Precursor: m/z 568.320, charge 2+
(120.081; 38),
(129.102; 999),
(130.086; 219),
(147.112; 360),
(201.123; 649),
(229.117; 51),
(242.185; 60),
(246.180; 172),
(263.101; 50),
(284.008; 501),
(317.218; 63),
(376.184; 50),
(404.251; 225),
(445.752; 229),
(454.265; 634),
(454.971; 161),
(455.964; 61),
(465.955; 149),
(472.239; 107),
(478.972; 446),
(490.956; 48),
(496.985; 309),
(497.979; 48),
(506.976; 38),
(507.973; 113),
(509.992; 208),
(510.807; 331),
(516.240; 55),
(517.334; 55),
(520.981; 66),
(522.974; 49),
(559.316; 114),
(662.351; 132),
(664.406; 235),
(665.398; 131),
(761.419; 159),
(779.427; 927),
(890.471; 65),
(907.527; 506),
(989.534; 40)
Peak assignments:
147.112  y1 +K
246.180  y2 +V
317.218  y3 +A
404.251  y4 +S
517.334  y5 +L
664.406  y6 +F
779.427  y7 +N[Deamidated]
907.527  y8 +K
454.265  y8(2+)
510.807  y9(2+) +L
229.117  b2 +DL
472.239  b4 +KN[Deamidated]
890.471  b8
989.534  b9 +V
129.102  y1-H2O
130.086  y1-NH3
761.419  y7-H2O
445.752  y8-NH3(2+)
201.123  a2
559.316  prec-H2O(2+)
242.185  int LK
263.101  int N[Deamidated]F
376.184  int N[Deamidated]FL
120.081  F immonium
Candidate: DLKN[Deamidated]FLSAVK
Estimated confidence: 99%
Alternatives: none
Formula: C52H86N12O16; Theoretical neutral mass: 1134.6285 Da; Share of listed intensity explained: 72%; Backbone bonds with an ion: 9 of 9; Measured neutral mass: 1134.625 Da; Order not fixed by the main ion series: none

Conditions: Taxonomy: Homo sapiens. Proteins were cut into peptides with trypsin. Fragmentation by HCD.